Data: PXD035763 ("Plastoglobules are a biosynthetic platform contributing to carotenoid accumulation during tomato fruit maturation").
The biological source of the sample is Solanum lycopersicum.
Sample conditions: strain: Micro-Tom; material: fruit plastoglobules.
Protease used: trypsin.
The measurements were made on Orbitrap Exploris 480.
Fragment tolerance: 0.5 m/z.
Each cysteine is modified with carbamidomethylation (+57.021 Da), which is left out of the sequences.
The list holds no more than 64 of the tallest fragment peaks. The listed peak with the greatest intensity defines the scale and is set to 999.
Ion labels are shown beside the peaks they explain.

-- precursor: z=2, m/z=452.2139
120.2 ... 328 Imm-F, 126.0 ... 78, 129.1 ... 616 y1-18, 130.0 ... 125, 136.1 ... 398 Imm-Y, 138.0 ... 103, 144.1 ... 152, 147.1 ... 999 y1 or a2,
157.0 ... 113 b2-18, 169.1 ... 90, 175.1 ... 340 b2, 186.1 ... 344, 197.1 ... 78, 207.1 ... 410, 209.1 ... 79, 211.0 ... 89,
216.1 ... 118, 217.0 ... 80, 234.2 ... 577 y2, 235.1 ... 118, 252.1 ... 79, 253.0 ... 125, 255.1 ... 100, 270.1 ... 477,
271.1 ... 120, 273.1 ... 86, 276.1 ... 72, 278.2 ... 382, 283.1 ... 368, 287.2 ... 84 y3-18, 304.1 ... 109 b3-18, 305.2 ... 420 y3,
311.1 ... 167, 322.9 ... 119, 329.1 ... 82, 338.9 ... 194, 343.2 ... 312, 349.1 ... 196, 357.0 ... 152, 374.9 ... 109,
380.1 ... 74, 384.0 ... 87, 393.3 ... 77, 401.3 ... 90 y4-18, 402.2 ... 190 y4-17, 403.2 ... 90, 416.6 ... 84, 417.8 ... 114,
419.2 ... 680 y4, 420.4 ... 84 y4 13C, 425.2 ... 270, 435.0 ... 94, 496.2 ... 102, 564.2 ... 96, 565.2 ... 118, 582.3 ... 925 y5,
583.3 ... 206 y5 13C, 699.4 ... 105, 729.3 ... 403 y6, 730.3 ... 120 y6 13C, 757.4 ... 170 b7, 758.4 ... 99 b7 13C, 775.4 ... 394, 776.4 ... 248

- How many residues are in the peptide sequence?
  Length: 8 residues.

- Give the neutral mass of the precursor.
  Subtract 1.00728 from the m/z and multiply the result by 2: 902.413 Da.

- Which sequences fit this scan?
  * SSFYNASK: 99%

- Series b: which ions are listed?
  b2 and b7.

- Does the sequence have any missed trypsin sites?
  No missed cleavages.

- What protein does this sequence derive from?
  Uncharacterized protein (LOC101264635, A0A3Q7GZI0), residues 196 to 203.